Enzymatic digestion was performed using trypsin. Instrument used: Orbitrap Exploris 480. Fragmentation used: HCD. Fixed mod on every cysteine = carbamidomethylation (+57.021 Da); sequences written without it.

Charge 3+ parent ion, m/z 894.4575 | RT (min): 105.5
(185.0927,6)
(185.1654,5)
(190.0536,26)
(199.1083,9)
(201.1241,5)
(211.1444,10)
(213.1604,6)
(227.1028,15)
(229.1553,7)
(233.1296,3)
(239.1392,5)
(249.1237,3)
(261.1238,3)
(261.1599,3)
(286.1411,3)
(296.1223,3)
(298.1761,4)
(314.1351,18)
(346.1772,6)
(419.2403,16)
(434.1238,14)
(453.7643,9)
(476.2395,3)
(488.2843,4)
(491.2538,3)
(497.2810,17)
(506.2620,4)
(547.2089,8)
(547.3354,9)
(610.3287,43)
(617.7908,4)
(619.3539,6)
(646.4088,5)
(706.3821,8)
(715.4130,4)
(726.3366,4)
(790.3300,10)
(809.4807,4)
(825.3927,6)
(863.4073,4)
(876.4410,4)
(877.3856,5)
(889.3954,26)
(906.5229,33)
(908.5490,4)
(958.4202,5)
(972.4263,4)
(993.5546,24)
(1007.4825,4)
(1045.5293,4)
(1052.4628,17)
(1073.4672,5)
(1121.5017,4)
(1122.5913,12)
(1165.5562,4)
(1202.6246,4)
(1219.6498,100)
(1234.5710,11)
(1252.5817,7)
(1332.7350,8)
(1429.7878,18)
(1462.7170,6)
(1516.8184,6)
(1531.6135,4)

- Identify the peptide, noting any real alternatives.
  [Acetyl]-M[Oxidation]EDLKDVYLSPLPESPYVKPFR
Probability: 0.99

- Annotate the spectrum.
  185.0927 [internal SP]; 190.0536 [b1]; 199.1083 [internal PE-CO]; 201.1241 [internal LS]; 211.1444 [internal PL]; 227.1028 [internal PE]; 233.1296 [internal PY-CO]; 261.1238 [internal PY]; 296.1223 [internal PES-H2O]; 298.1761 [internal LSP]; 314.1351 [internal PES]; 419.2403 [y3]; 434.1238 [b3]; 453.7643 [y7²⁺]; 488.2843 [internal PYVK]; 491.2538 [internal DVYL]; 497.2810 [y8²⁺]; 506.2620 [internal KDVY]; 547.2089 [b4]; 547.3354 [y4]; 610.3287 [y10²⁺]; 617.7908 [b10-H2O²⁺]; 646.4088 [y5]; 726.3366 [b6-CH4SO]; 790.3300 [b6]; 889.3954 [b7]; 906.5229 [y7]; 993.5546 [y8]; 1052.4628 [b8]; 1122.5913 [y9]; 1165.5562 [b9]; 1202.6246 [y10-NH3]; 1219.6498 [y10]; 1234.5710 [b10-H2O]; 1252.5817 [b10]; 1332.7350 [y11]; 1429.7878 [y12]; 1462.7170 [b12]; 1516.8184 [y13]

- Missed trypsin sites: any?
  1 found, after K5.

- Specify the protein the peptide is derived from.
  Uridine diphosphate glucose pyrophosphatase NUDT14 (101741144, A0A8R2M7W0), residues 1 to 22.

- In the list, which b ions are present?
  b1, b3, b4, b6, b7, b8, b9, b10 and b12.

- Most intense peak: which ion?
  Identity of m/z 1219.6498: y10 - the last 10 residues (PESPYVKPFR), charge 1+.